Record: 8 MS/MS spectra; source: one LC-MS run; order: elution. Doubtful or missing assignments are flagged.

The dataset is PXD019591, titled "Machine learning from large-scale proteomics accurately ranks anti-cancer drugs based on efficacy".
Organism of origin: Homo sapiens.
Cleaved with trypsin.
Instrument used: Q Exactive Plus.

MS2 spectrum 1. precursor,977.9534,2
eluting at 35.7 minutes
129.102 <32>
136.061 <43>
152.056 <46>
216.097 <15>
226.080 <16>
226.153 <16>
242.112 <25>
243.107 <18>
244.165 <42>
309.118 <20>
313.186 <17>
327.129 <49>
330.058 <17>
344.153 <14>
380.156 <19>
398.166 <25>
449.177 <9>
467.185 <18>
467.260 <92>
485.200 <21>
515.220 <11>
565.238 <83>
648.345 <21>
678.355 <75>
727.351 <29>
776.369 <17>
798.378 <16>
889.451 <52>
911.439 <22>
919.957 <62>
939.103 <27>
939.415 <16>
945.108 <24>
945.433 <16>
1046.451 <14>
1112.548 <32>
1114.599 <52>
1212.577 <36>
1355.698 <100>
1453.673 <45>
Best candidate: QNTASPGSPVNSHLPGS(+79.97)PK
Reliability: fairly high
Alternative assignments: none found
Marked peaks: 129.102 = y1-H2O; 216.097 = int. NT; 226.080 = b2-NH3; 226.153 = y2-H2O; 242.112 = int. SPG; 243.107 = b2; 244.165 = y2; 313.186 = y3-H3PO4; 327.129 = b3-NH3; 344.153 = b3; 398.166 = b4-NH3; 467.260 = y5-H3PO4; 485.200 = b5-NH3; 565.238 = y5; 648.345 = int. PVNSHL; 678.355 = y14-H3PO4++; 727.351 = y14++; 1114.599 = y11-H3PO4; 1212.577 = y11; 1355.698 = y14-H3PO4; 1453.673 = y14

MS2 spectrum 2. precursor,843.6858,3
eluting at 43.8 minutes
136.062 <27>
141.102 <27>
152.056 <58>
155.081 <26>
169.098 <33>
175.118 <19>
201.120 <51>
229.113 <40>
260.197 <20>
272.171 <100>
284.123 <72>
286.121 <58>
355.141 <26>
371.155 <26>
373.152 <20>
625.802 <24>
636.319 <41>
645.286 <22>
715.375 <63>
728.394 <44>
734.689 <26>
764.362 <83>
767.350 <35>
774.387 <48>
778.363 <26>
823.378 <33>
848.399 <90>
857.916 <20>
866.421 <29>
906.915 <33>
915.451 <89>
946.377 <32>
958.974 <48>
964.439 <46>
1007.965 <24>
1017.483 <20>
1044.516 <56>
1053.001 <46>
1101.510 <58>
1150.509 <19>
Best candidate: MPGMSPANPSLHS(+79.97)PVPDASHS(+79.97)PR
Reliability: low
Alternative assignments: MPGMSPANPSLHS(+79.97)PVPDAS(+79.97)HSPR (very low); MPGMSPANPS(+79.97)LHSPVPDASHS(+79.97)PR (very low)
Positional isomers that this scan does not fully resolve.
Marked peaks, assuming the first: 175.118 = y1; 272.171 = y2; 284.123 = int. PDA; 286.121 = b3; 371.155 = int. PDAS; 373.152 = int. PGMS; 636.319 = y6-H3PO4; 645.286 = b13-H3PO4++; 823.378 = y15-H3PO4++; 848.399 = y8-H3PO4; 946.377 = y8; 964.439 = y18-H3PO4++; 1007.965 = y19-H3PO4++; 1044.516 = y10-H3PO4; 1150.509 = y22-H3PO4++

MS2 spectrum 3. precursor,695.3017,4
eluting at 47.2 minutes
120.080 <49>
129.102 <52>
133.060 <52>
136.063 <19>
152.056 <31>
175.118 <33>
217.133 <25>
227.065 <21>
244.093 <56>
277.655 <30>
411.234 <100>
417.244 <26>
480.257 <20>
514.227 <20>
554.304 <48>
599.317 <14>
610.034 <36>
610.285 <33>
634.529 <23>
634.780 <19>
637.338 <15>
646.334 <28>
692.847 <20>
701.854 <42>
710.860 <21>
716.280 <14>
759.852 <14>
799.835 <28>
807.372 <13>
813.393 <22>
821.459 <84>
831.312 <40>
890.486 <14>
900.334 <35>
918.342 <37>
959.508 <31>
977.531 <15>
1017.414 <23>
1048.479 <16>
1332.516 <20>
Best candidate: DQPPFGDSDDSVEADKSS(+79.97)PGIHLER
Reliability: fairly high
Alternative assignments: none found
Marked peaks: 120.080 = imm. F; 175.118 = y1; 227.065 = b2-NH3; 244.093 = b2; 277.655 = y4++; 411.234 = y7++; 417.244 = y3; 514.227 = int. PPFGD; 554.304 = y4; 634.529 = y23++++; 634.780 = y23++++ isotope; 646.334 = y12-H3PO4++; 710.860 = y13-H3PO4++; 759.852 = y13++; 821.459 = y7; 890.486 = y8-H3PO4; 1048.479 = y20-H3PO4++

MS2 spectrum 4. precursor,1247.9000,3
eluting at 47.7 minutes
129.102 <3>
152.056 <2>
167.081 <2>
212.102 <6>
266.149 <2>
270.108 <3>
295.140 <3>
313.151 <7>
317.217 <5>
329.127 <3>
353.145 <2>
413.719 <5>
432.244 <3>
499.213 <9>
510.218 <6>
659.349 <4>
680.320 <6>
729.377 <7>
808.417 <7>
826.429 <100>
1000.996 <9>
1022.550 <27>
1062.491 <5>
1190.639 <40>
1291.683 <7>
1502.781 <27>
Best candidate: MSQPGS(+79.97)PS(+79.97)PKTPTPSTPGDTQPNTPAPVPPAEDGIK
Reliability: very low
Alternative assignments: MSQPGS(+79.97)PSPKTPT(+79.97)PSTPGDTQPNTPAPVPPAEDGIK (very low); MSQPGS(+79.97)PSPKT(+79.97)PTPSTPGDTQPNTPAPVPPAEDGIK (very low); MSQPGSPS(+79.97)PKTPT(+79.97)PSTPGDTQPNTPAPVPPAEDGIK (very low)
Positional isomers that this scan does not fully resolve.
Marked peaks, assuming the first: 129.102 = y1-H2O; 212.102 = int. PN; 266.149 = int. PAP; 270.108 = int. PGD; 295.140 = int. SQP-H2O; 313.151 = int. SQP; 317.217 = y3; 329.127 = b3-H2O; 413.719 = y8++; 432.244 = y4; 499.213 = int. PGDTQ; 510.218 = int. PPAED; 729.377 = y7; 808.417 = y8-H2O; 826.429 = y8; 1000.996 = y20++; 1022.550 = y10; 1190.639 = y12; 1291.683 = y13; 1502.781 = y15

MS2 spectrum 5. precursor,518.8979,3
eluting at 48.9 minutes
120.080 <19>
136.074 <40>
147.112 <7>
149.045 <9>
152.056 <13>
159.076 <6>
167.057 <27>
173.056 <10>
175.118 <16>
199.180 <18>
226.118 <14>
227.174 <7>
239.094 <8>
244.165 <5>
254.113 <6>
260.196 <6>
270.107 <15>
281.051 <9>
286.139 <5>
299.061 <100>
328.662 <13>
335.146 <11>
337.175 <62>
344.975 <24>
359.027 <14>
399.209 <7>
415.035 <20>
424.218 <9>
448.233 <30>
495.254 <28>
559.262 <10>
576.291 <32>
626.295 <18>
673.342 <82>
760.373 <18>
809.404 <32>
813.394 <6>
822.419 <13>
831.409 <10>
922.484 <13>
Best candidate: S(+79.97)PSVAAMASPQLC(+57.02)R
Reliability: fairly high
Alternative assignments: SPS(+79.97)VAAMASPQLC(+57.02)R (very low)
Positional isomers that this scan does not fully resolve.
Marked peaks, assuming the first: 159.076 = int. AS; 175.118 = y1; 226.118 = int. PQ; 254.113 = b3-H3PO4; 328.662 = y5-NH3++; 335.146 = y2; 337.175 = y5++; 424.218 = b5-H3PO4; 448.233 = y3; 495.254 = b6-H3PO4; 559.262 = y4-NH3; 576.291 = y4; 626.295 = b7-H3PO4; 673.342 = y5; 760.373 = y6; 813.394 = y7-H2O; 831.409 = y7

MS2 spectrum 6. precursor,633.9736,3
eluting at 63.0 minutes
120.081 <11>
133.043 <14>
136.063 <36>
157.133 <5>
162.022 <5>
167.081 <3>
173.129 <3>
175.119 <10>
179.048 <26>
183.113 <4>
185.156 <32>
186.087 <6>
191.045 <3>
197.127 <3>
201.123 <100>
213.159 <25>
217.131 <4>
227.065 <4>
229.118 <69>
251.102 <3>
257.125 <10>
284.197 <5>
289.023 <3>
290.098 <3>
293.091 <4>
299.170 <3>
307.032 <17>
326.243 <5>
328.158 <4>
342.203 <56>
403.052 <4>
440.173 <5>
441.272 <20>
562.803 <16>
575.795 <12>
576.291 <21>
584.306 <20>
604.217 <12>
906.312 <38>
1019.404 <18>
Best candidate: DILVLAAGQLGNMHSSNC(+57.02)
Reliability: fairly high
Alternative assignments: none found
Marked peaks: 133.043 = imm. C(cam); 179.048 = y1; 186.087 = int. GQ; 201.123 = a2; 213.159 = int. LV; 229.118 = b2; 257.125 = int. AGQ; 284.197 = int. VLA; 293.091 = y2; 299.170 = int. GQL; 326.243 = int. ILV; 342.203 = b3; 440.173 = int. GNMH; 441.272 = b4; 604.217 = y5; 906.312 = y8; 1019.404 = y9

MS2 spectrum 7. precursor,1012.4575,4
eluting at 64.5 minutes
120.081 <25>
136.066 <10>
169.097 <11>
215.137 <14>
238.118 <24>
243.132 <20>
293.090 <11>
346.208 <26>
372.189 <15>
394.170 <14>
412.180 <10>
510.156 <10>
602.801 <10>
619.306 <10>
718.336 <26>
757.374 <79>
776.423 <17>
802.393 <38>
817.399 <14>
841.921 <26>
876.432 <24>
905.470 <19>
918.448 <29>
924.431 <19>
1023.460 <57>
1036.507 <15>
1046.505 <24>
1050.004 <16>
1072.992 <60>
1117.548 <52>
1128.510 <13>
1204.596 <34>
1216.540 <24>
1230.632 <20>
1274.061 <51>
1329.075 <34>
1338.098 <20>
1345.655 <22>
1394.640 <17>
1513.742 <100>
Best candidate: ELFASALSNDLLQNC(+57.02)QVS(+79.97)EEDGRGEPAMESSQIVSR
Reliability: fairly high
Alternative assignments: none found
Marked peaks: 120.081 = imm. F; 169.097 = int. PA; 215.137 = a2; 243.132 = b2; 372.189 = b3-H2O; 602.801 = y11++; 619.306 = b6; 776.423 = y7; 802.393 = y15++; 905.470 = y8; 924.431 = y17++; 1023.460 = y19-H3PO4++; 1036.507 = y9; 1072.992 = y20-H3PO4++; 1204.596 = y11; 1274.061 = y23-H3PO4++; 1329.075 = b23++; 1338.098 = y24-H3PO4++; 1394.640 = y25-H3PO4++

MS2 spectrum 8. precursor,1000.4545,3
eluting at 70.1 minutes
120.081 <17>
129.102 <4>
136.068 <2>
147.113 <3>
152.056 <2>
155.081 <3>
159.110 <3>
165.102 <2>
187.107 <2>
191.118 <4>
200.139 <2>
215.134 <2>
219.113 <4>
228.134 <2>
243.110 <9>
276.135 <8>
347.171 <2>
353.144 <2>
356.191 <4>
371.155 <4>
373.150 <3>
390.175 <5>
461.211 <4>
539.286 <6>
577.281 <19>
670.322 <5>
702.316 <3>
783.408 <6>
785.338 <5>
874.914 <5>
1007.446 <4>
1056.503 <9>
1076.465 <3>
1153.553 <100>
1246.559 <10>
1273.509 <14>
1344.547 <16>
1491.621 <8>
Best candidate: SVEERDS(+79.97)GSFVAFQNIPGSELMSSFAK
Reliability: low
Alternative assignments: SVEERDSGS(+79.97)FVAFQNIPGSELMSSFAK (very low)
Positional isomers that this scan does not fully resolve.
Marked peaks, assuming the first: 120.081 = imm. F; 129.102 = y1-H2O; 147.113 = y1; 155.081 = int. PG; 159.110 = a2; 187.107 = b2; 191.118 = int. AF-CO; 200.139 = y2-H2O; 219.113 = int. AF; 228.134 = int. NI; 243.110 = int. QN; 276.135 = int. FQ; 347.171 = int. AFQ; 356.191 = int. QNI; 371.155 = int. PGSE; 390.175 = int. FQN; 461.211 = int. AFQN; 539.286 = y5; 577.281 = y11++; 670.322 = y6; 783.408 = y7; 785.338 = b7-H3PO4; 874.914 = b16-H3PO4++; 1056.503 = y10; 1076.465 = b10-H3PO4; 1153.553 = y11; 1246.559 = b12-H3PO4; 1273.509 = b11; 1344.547 = b12; 1491.621 = b13